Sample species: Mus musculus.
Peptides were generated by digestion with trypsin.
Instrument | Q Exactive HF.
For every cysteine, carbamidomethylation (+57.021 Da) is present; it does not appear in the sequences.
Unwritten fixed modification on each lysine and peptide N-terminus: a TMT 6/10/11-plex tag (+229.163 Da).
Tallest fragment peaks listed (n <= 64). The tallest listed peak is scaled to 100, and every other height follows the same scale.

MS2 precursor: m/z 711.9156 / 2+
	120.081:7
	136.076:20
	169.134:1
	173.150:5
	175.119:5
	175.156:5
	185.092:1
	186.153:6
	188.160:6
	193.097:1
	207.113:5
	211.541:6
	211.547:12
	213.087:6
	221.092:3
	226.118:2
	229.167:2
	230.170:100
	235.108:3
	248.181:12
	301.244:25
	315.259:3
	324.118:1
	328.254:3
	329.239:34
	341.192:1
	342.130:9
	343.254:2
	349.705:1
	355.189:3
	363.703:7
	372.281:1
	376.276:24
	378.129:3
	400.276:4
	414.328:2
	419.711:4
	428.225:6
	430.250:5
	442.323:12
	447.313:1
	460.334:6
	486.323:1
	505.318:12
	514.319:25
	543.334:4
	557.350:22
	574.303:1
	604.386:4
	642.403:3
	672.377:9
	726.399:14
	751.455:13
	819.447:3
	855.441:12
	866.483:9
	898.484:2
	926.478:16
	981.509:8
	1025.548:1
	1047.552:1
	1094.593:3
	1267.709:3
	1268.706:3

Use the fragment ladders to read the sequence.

At charge 2+, a precursor m/z of 711.9156 gives a neutral mass of 1421.817 Da.

y ladder (C-terminus first), start = water + proton (19.018):
y1 376.276: +357.258 = K(+229.16)
y2 505.318: +129.042 = E
y3 604.386: +99.068 = V
y4 751.455: +147.069 = F
y5 866.483: +115.028 = D
y6 981.509: +115.026 = a gap consistent with D
y7 1094.593: +113.084 = L/I
From the end of the y ladder to the whole peptide (MH+): 328.23 = V with the terminal +229.16

Take a proton (1.007) as the start and read the b series from the N-terminus:
b1 329.239: +328.232 = V with the terminal +229.16
b2 442.323: +113.084 = L/I
b3 557.350: +115.027 = a gap consistent with D
b4 672.377: +115.027 = D
b5 819.447: +147.070 = F
b7 1047.552: +228.105 = a gap, perhaps D + L/I, or E + V, or M + P, or N + N
Step from the final b ion to the whole peptide (MH+ - H2O): 357.26 = K(+229.16)

Putting the steps together: VL<gap 115.027>DFVEK. This is not a full sequence. Any L could be I.

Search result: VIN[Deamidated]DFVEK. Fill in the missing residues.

Gap 115.027 -> N[Deamidated] (115.027)
The peptide's calculated mass is 1421.817 Da.

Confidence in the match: near certain, 99%
Fragment matches: 120.081 is immonium F | 230.170 is whole tag | 301.244 is a1 | 329.239 is b1 | 376.276 is y1 | 378.129 is N[Deamidated]DF internal | 414.328 is a2 | 442.323 is b2 | 505.318 is y2 | 557.350 is b3 | 604.386 is y3 | 672.377 is b4 | 751.455 is y4 | 819.447 is b5 | 866.483 is y5 | 981.509 is y6 | 1047.552 is b7 | 1094.593 is y7